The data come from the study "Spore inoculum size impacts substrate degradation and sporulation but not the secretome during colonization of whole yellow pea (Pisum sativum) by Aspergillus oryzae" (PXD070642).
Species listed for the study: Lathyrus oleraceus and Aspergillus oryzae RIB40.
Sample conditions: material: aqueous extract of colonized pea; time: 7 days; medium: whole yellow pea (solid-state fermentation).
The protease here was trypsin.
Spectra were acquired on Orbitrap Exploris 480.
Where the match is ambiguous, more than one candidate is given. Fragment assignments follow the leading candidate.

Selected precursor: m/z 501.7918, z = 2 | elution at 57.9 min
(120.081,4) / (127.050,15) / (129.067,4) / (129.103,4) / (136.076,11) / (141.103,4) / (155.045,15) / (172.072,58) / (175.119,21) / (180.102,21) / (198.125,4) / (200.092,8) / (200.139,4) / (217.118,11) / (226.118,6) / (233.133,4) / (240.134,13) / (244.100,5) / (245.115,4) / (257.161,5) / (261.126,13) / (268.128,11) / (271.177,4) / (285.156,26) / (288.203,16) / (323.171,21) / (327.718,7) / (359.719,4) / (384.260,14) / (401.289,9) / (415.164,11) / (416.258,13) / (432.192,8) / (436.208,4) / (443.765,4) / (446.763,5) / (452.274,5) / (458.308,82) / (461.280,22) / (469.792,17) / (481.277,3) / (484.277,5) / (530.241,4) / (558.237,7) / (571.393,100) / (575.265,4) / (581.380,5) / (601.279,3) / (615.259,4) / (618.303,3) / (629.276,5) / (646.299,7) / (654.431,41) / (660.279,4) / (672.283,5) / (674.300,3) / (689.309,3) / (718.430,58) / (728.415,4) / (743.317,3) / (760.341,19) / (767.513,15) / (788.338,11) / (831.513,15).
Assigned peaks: 175.119 -> y1 | 288.203 -> y2 | 401.289 -> y3 | 458.308 -> y4 | 571.393 -> y5 | 718.430 -> y6 | 359.719 -> y6^2+ | 831.513 -> y7 | 416.258 -> y7^2+ | 172.072 -> b2 | 285.156 -> b3 | 432.192 -> b4 | 271.177 -> y2-NH3 | 384.260 -> y3-NH3 | 654.431 -> y6-CH4SO | 327.718 -> y6-CH4SO^2+ | 767.513 -> y7-CH4SO | 155.045 -> b2-NH3 | 268.128 -> b3-NH3 | 415.164 -> b4-NH3 | 481.277 -> b5-CH4SO | 257.161 -> a3 | 469.792 -> precursor-CH4SO^2+ | 233.133 -> int LM[Oxidation]-CO | 261.126 -> int LM[Oxidation]
Sequence: GNLM[Oxidation]LGILR
Confidence in the match: confident
Also possible: none found
Mods: oxidation on M4; Theoretical neutral mass: 1001.5692 Da; Precursor error: -0.1 ppm; Cleavages seen: 7 of 8; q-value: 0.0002; Protein match: glucan endo-1,3-beta-D-glucosidase (AO090003000923, Q2UK76); Position in protein: 576-584; Taxon: Aspergillus oryzae; Residues whose order the peaks leave open: G1-N2